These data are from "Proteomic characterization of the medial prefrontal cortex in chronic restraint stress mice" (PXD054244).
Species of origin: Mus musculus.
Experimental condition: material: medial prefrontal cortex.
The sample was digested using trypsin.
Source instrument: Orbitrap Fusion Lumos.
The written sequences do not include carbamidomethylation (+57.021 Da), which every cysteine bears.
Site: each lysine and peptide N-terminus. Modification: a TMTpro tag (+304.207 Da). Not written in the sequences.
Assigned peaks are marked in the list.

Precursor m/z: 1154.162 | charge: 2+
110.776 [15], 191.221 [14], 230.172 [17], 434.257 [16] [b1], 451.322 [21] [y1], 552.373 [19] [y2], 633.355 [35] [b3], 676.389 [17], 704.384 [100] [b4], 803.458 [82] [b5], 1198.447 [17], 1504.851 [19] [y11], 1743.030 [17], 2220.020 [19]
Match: EAQAVPATLQELEATK - 90%
PTMs: only the fixed ones
Chemical formula: C89[13C]14H173N21[15N]4O33
Matched intensity: 72%
Source protein: Plectin (Plec, Q9QXS1)
Taxon: Mus musculus
Observed mass: 2306.309 Da